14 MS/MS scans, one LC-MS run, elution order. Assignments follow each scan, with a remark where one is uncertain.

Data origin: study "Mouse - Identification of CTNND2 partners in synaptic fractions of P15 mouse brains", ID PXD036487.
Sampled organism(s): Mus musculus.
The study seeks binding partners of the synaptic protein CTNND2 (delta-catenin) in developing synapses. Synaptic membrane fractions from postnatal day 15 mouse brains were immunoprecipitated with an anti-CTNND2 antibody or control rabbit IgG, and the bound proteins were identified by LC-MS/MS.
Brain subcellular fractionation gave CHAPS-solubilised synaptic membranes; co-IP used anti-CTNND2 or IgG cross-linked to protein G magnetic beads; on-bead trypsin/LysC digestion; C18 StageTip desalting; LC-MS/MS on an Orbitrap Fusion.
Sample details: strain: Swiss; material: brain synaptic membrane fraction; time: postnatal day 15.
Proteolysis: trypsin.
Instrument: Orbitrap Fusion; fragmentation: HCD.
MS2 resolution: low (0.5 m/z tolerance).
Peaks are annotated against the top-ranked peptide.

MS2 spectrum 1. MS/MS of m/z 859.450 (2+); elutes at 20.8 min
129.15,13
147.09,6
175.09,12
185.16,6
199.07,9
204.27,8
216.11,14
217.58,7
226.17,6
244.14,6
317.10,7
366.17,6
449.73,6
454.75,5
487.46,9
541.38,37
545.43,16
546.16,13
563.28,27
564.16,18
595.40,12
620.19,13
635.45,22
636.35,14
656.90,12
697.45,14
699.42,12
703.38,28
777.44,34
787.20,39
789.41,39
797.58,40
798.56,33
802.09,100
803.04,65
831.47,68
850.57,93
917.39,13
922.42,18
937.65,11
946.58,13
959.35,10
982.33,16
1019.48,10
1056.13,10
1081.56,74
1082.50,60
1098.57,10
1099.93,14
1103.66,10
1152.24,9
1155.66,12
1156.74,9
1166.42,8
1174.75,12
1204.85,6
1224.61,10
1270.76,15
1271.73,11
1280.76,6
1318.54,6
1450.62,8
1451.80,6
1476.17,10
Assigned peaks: y1-18 129.15 | y1 147.09 | b2-17 199.07 | b2 216.11 | y2-18 226.17 | y2 244.14 | b3 317.10 | y4 487.46 | b5-18 545.43 | b5-17 546.16 | b5 563.28 | b6 620.19 | y6 699.42 | parent-18(2+) 850.57 | b9 922.42 | b10 1019.48 | y10 1098.57 | y11 1155.66 | y11 iso1 1156.74 | y12 1270.76 | y12 iso1 1271.73 | b13 1318.54
Likeliest peptide: TNTMN(deam)GSKSPVISRPK (prob. 95%)
Theoretical neutral mass: 1716.8829 Da
Precursor neutral mass: 1716.885 Da

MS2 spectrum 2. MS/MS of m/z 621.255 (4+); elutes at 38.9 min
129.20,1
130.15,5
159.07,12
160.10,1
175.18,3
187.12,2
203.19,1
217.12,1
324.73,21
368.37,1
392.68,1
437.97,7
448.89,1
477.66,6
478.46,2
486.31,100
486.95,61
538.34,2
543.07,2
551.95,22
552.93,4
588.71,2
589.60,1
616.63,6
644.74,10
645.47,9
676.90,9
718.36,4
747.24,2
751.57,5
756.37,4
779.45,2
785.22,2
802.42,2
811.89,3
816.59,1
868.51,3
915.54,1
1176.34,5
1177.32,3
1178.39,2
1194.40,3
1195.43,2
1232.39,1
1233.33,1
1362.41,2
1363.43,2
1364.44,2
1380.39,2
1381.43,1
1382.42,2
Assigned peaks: Imm-W 159.07 | y1 175.18 | y8(2+) 437.97 | y9(2+) 486.31 | y11-17(2+) 644.74 | b13-18(2+) 747.24 | b13(2+) 756.37 | y21(3+) 785.22 | b12 1364.44
Likeliest peptide: ECSEFGHS(-h2o)DTCWM(ox)PGQSSPSRR (prob. 10%); ECSEFGHSD(-h2o)TCWM(ox)PGQSSPSRR (prob. 10%)
Positional isomers that this scan does not fully resolve.
Precursor neutral mass: 2480.991 Da

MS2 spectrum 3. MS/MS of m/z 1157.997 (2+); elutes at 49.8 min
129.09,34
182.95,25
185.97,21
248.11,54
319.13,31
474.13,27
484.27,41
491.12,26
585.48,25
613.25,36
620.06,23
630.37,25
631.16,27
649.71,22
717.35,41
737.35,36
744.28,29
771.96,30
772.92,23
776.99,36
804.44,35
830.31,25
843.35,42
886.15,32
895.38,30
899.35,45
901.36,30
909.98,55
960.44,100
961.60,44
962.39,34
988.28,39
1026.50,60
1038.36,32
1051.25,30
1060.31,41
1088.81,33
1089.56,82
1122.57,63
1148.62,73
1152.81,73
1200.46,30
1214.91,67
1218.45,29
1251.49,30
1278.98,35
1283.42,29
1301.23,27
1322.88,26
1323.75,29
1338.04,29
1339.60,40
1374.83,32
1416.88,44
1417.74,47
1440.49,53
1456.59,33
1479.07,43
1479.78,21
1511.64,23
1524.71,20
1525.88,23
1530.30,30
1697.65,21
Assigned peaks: y2 248.11 | y3 319.13 | y5-17 474.13 | y5 491.12 | b6-17 613.25 | y6 620.06 | b6 630.37 | b7 717.35 | b8 804.44 | b9-18 843.35 | b10 960.44 | b10 iso1 961.60 | parent-18(2+) 1148.62 | b13 1322.88 | y14 1511.64
Likeliest peptide: KVSDVTSSGVQSFDEEEGDANN(deam) (prob. 50%); KVSDVTSSGVQSFDEEEGDAN(deam)N (prob. 40%)
Positional isomers that this scan does not fully resolve.
Precursor neutral mass: 2313.979 Da

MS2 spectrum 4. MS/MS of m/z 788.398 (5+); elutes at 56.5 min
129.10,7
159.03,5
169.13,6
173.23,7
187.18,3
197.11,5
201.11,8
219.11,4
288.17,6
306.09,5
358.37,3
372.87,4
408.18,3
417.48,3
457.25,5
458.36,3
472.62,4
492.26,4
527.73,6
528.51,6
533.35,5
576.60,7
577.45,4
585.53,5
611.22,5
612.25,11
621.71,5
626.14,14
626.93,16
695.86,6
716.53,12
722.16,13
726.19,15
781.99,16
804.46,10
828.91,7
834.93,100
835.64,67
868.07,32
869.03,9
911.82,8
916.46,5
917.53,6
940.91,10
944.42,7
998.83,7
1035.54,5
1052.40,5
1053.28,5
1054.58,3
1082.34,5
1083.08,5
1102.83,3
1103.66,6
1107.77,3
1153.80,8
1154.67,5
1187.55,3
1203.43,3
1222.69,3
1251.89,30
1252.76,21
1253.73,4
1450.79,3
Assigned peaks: y1-18 129.10 | b8(2+) 372.87 | b9(2+) 408.18 | b5 457.25 | y5 533.35 | y7-17 or a8 716.53 | y14(2+) or b8-18 726.19 | y8 804.46 | y24(3+) 834.93 | y25(3+) 868.07 | y26(3+) 911.82 | a10 916.46 | y27(3+) 940.91 | b10 944.42 | y10 1054.58 | y22(2+) 1153.80 | b13-18 1187.55 | y23(2+) 1203.43 | y12 1222.69 | y24(2+) 1251.89 | y14 1450.79
Likeliest peptide: GGKDVSAEAESSSMVPVTTEEAKPVPMPAHIAVTPSTTK via the M+1 peak (prob. 99%)
Theoretical neutral mass: 3935.9496 Da
Precursor neutral mass: 3936.954 Da (M+1 peak)

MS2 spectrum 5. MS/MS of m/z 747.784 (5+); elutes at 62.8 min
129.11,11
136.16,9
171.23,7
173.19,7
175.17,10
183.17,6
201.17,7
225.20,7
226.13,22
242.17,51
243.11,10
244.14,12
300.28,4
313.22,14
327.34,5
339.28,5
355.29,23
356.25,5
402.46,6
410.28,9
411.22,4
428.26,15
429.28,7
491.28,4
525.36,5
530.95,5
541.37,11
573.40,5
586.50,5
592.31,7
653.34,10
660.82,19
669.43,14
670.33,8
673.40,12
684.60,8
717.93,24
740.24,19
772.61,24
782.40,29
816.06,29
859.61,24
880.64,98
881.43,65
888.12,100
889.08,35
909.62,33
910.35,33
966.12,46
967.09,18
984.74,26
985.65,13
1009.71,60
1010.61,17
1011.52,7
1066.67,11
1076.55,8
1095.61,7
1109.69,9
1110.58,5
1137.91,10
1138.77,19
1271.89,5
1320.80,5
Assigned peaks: y1 175.17 | b2-17 225.20 | b2 242.17 | y4(2+) 244.14 | a3 327.34 | b3 355.29 | b3 iso1 356.25 | y20(3+) or b13(2+) 673.40 | y22(3+) 740.24 | y14(2+) 772.61 | b7 782.40 | y15(2+) 816.06 | y16(2+) 859.61 | y27(3+) 880.64 | y17(2+) 888.12 | y28(3+) 909.62 | y19(2+) 966.12 | y30(3+) 984.74 | y20(2+) 1009.71 | b10-18 1076.55 | b23(2+) 1095.61 | y22(2+) 1109.69 | y23(2+) 1137.91 | y26(2+) 1271.89
Likeliest peptide: IQIPDSQPQSPGPLGSLSGVGSSGGLSNRNEDNALKR via the M+2 peak (prob. 90%)
Theoretical neutral mass: 3731.8827 Da
Precursor neutral mass: 3733.884 Da (M+2 peak)

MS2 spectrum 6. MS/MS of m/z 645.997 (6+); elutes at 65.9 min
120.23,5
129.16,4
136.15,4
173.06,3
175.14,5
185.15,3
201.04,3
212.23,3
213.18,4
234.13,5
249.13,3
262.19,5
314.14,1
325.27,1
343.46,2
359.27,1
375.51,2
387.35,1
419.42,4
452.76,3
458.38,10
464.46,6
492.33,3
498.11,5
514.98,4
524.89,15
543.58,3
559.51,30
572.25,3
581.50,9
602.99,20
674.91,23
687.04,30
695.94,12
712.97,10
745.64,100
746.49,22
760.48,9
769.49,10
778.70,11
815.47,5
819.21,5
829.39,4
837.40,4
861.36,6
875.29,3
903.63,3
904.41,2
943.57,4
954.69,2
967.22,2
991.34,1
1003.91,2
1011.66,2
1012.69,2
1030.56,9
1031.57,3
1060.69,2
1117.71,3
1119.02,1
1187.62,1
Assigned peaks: Imm-F 120.23 | a1 129.16 | y1 175.14 | b8(2+) 419.42 | y8(2+) 514.98 | b10(2+) 524.89 | b11(2+) 581.50 | y17(3+) 674.91 | b13-18(2+) 687.04 | b13(2+) 695.94 | y19(3+) 745.64 | b14-18(2+) 760.48 | b14(2+) 769.49 | y20(3+) 778.70 | b8 837.40 | y22(3+) 861.36 | y15(2+) 903.63 | b10-18 1030.56 | b10-18 iso1 1031.57 | y19(2+) 1117.71
Likeliest peptide: RPSGSQHSPNLQTFVPDTDGTVFFPERRPSPFLR via the M+1 peak (prob. 90%)
Theoretical neutral mass: 3868.9398 Da
Precursor neutral mass: 3869.938 Da (M+1 peak)

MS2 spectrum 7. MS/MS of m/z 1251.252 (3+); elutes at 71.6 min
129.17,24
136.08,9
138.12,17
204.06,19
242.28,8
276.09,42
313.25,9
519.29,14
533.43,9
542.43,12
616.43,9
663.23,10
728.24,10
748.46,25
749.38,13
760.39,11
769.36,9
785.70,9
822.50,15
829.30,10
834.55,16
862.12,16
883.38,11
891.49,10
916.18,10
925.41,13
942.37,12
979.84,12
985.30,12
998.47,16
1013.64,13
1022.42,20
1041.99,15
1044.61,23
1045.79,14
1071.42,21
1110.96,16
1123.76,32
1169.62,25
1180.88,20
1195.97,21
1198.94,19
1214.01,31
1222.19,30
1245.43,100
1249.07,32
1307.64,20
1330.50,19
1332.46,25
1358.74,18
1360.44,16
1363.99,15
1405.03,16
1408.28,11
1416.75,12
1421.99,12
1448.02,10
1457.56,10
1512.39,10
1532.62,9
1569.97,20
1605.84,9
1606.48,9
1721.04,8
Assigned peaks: Imm-Y 136.08 | b2 242.28 | y2 276.09 | b3 313.25 | y4 519.29 | b5 542.43 | y12(2+) 663.23 | b7 728.24 | y14(2+) 748.46 | y7 822.50 | b8 829.30 | y16(2+) 834.55 | y17(2+) 891.49 | y18(2+) 942.37 | b19(2+) 985.30 | y19(2+) 998.47 | y9 1022.42 | y20(2+) 1041.99 | b21(2+) 1071.42 | y21(2+) 1123.76 | y10 1169.62 | b24(2+) 1214.01 | y12-18 1307.64 | y25(2+) 1332.46 | y29(2+) 1512.39 | y30(2+) 1569.97
Likeliest peptide: IKANDADTGSNADMTYSITNGDGIGVFSISTDKDTR via the M+1 peak (prob. 85%); IKANDADTGSN(deam)ADMTYSITNGDGIGVFSISTDKDTR (prob. 10%)
The extra dalton could be deamidation or an isotope peak.
Theoretical neutral mass: 3749.7326 Da
Precursor neutral mass: 3750.734 Da (M+1 peak)

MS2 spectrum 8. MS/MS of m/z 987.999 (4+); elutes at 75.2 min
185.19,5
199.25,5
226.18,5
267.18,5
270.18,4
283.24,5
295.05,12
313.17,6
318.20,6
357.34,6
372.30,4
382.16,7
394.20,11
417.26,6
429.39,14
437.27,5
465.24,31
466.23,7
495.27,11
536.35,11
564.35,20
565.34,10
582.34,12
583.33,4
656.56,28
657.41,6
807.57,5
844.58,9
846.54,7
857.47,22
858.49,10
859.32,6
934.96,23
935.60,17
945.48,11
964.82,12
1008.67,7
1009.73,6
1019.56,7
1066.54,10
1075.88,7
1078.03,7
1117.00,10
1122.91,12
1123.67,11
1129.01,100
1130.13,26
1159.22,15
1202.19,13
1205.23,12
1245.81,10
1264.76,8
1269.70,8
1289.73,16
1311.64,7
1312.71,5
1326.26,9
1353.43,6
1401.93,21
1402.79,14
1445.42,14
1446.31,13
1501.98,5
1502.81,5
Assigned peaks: a2 267.18 | b2 295.05 | y3 357.34 | b3 394.20 | y8(2+) 429.39 | a4 437.27 | b4 465.24 | b4 iso1 466.23 | a5 536.35 | b5 564.35 | b8 846.54 | y8 857.47 | y8 iso1 858.49 | y29(3+) 934.96 | b9 945.48 | y20(2+) 1008.67 | y35(3+) 1129.01 | y25(2+) 1202.19 | y26(2+) 1245.81 | y28(2+) 1353.43 | y29(2+) 1401.93 | y30(2+) 1445.42 | y31(2+) 1501.98
Likeliest peptide: FFVAVPGQVISPQSSSGGADLTADKAGSSAQEPSSQTPLK via the M+2 peak (prob. 85%)
Theoretical neutral mass: 3945.9596 Da
Precursor neutral mass: 3947.967 Da (M+2 peak)

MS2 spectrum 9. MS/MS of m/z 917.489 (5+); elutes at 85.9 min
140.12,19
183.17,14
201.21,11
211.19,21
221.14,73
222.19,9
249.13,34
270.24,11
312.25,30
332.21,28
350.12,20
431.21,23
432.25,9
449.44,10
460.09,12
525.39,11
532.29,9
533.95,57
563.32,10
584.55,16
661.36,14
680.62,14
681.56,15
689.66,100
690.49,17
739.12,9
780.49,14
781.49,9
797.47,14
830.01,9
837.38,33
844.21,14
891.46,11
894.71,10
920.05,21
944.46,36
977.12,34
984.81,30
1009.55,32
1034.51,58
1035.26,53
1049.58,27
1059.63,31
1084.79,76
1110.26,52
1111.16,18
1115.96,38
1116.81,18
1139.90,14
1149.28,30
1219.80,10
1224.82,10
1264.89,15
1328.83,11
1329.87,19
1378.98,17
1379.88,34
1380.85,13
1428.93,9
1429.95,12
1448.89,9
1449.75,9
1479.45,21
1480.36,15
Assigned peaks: none made
Likeliest peptide: unassigned
Precursor neutral mass: 4582.409 Da

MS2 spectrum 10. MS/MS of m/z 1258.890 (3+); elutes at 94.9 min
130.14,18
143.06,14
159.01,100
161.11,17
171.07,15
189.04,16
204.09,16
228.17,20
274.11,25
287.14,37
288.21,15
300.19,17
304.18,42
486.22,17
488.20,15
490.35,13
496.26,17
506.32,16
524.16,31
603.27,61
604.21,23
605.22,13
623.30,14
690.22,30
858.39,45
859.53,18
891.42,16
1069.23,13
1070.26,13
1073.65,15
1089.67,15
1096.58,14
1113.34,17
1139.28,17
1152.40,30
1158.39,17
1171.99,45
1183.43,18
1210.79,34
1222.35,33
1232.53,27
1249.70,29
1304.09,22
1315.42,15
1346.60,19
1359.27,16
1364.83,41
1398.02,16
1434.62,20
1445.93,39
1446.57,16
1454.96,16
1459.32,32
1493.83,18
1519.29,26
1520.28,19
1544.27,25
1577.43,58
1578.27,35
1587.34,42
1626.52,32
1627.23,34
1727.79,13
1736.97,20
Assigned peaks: Imm-W 159.01 | a2 161.11 | b2-18 171.07 | b2 189.04 | b3-18 228.17 | y2 304.18 | y4-18 488.20 | y4 506.32 | y5 603.27 | y5 iso1 604.21 | y11(2+) 623.30 | y6 690.22 | y8 858.39 | y8 iso1 859.53 | b19(2+) 1069.23 | y29(3+) 1139.28 | y10 1158.39 | y20(2+) 1171.99 | y12 1346.60 | y24(2+) 1364.83 | y25(2+) 1445.93 | b25(2+) 1459.32 | y27(2+) 1577.43 | y28(2+) or b29-18(2+) 1626.52
Likeliest peptide: STGNYVDFYSAARPYSELN(deam)YETSHYPASPDSWV (prob. 50%); STGN(deam)YVDFYSAARPYSELNYETSHYPASPDSWV (prob. 40%)
Positional isomers that this scan does not fully resolve.
Precursor neutral mass: 3773.648 Da

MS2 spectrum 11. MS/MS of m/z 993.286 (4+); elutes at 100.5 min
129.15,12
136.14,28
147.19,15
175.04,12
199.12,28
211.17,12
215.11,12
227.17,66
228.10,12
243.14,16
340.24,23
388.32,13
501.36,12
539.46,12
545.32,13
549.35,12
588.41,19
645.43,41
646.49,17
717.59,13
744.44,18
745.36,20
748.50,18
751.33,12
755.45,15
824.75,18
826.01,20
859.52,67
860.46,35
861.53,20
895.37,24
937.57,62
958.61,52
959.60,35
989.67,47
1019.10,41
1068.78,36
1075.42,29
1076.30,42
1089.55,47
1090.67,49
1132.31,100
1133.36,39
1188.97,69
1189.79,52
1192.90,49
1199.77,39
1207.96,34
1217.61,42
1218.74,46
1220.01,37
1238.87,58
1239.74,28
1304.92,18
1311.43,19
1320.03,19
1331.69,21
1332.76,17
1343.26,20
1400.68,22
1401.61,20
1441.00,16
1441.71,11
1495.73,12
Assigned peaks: y1-18 129.15 | Imm-Y 136.14 | y1 147.19 | a2 199.12 | b2 227.17 | b3 340.24 | y3 388.32 | y4 501.36 | y10(2+) 545.32 | y5 588.41 | y6 645.43 | y6 iso1 646.49 | b20(3+) 717.59 | y7 744.44 | y14(2+) 748.50 | b21(3+) 755.45 | b23(3+) 826.01 | y8 859.52 | y8 iso1 860.46 | b26(3+) 937.57 | y9 958.61 | y9 iso1 959.60 | b20(2+) 1075.42 | y10 1089.55 | b21(2+) 1132.31 | b22(2+) 1188.97 | y12 1217.61 | b24(2+) 1320.03 | b27(2+) 1441.71 | y14 1495.73
Likeliest peptide: LLLPTPTIKQESKDGEENVGLIVYN(deam)GAMVDVGSLLQK (prob. 60%); LLLPTPTIKQESKDGEENVGLIVYNGAMVDVGSLLQK via the M+1 peak (prob. 15%); LLLPTPTIKQESKDGEEN(deam)VGLIVYNGAMVDVGSLLQK (prob. 5%)
Precursor neutral mass: 3969.115 Da

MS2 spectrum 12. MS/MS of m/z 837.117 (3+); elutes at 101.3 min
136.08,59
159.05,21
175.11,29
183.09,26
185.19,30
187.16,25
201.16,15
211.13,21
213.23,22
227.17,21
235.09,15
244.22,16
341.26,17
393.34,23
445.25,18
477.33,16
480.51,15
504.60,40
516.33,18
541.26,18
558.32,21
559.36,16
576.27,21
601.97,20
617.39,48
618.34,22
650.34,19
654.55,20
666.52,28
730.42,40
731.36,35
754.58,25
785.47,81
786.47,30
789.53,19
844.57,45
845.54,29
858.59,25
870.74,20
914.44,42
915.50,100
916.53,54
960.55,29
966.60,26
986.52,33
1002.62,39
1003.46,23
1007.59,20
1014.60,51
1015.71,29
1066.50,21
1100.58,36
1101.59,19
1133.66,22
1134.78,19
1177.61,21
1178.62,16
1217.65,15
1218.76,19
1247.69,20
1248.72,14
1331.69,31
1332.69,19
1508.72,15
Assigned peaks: none made
Likeliest peptide: not identified
Precursor neutral mass: 2508.329 Da

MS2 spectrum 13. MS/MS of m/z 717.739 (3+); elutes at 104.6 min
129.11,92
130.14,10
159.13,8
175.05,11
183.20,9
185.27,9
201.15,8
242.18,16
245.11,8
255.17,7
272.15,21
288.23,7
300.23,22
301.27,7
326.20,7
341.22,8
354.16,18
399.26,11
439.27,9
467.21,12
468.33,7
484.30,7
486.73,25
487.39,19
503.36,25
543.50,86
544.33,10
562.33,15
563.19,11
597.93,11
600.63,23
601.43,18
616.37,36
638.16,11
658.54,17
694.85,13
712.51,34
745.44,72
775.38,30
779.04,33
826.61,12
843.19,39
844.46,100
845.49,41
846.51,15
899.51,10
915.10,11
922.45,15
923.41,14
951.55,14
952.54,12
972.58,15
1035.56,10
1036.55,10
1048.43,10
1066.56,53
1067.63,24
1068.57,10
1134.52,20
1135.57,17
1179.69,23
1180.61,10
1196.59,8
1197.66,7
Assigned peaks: y1 175.05 | y2 288.23 | a3 326.20 | b3 354.16 | y3-17 399.26 | a4 or y11(3+) 439.27 | b4 467.21 | y4 503.36 | y9(2+) 543.50 | y5 616.37 | y11(2+) 658.54 | y6 745.44 | y13(2+) 779.04 | y14(2+) 843.19 | y7 844.46 | y7 iso1 845.49 | y15(2+) 899.51 | b8 951.55 | y8 972.58 | b9 1066.56 | b9 iso1 1067.63 | b10 1179.69 | b10 iso1 1180.61
Likeliest peptide: EE(-h2o)LLKQLDDLKVELSQLR (prob. 50%); E(-h2o)ELLKQLDDLKVELSQLR (prob. 35%)
Positional isomers that this scan does not fully resolve.
Precursor neutral mass: 2150.195 Da

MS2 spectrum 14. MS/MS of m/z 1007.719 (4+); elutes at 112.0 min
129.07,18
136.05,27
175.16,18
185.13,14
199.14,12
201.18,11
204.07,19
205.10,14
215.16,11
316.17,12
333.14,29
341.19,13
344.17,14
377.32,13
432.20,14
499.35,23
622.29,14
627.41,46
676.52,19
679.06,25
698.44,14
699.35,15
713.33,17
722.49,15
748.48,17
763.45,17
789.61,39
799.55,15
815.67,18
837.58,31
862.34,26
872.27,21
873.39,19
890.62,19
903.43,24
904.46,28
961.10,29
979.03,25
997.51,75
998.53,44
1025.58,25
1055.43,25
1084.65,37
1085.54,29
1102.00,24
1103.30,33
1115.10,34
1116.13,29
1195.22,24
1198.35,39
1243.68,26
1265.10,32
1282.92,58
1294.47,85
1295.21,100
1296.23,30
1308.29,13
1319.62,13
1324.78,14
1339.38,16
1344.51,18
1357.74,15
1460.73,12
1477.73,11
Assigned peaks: Imm-Y 136.05 | y1 175.16 | b2-18 185.13 | b3 316.17 | y3 377.32 | y9(2+) 499.35 | b10(2+) 622.29 | b11(2+) 679.06 | y6 698.44 | b12(2+) 722.49 | y7 799.55 | b14(2+) 815.67 | b7 903.43 | y16(2+) 904.46 | y9 997.51 | y9 iso1 998.53 | y10 1084.65 | y10 iso1 1085.54 | y11 1198.35 | b10 1243.68
Likeliest peptide: DSLWNRMPDQISVSEFIAETTEDYNSPTTSSFTTR via the M+2 peak (prob. 90%)
Theoretical neutral mass: 4024.8273 Da
Precursor neutral mass: 4026.847 Da (M+2 peak)